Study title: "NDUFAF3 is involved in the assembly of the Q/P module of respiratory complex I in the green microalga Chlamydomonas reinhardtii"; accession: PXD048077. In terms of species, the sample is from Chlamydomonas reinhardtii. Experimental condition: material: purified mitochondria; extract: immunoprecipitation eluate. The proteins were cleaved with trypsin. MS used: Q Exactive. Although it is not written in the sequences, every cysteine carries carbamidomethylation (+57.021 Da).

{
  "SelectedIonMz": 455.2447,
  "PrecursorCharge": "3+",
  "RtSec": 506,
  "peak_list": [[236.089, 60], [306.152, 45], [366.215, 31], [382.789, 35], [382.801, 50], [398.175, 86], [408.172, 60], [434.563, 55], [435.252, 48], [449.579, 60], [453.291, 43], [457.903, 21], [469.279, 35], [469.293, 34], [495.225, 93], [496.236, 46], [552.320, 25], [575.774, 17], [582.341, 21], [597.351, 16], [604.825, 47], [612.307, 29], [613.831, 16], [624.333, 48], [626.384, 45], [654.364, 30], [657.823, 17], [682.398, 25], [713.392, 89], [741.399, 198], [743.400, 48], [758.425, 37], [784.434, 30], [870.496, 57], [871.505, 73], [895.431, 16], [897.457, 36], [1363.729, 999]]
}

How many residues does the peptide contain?
Its length is 15 residues.

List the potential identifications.
RAQLAGGSKPAGGGH (very strong, 99%)

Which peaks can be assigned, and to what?
y5: 398.175
y6: 495.225
y11: 895.431
b4: 469.293
b6: 597.351
b7: 654.364
b8: 741.399
b9²⁺: 435.252
b14²⁺: 604.825

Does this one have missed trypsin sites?
1; cleavage was missed after R1.

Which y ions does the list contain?
y5, y6 and y11.

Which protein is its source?
NADH dehydrogenase [ubiquinone] iron-sulfur protein 5 (CHLRE_12g511200v5, Q6TH88), residues 67 to 81.

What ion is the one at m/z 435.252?
The peak at m/z 435.252 is assigned to b9²⁺, which represents the first 9 residues (RAQLAGGSK), charge 2+.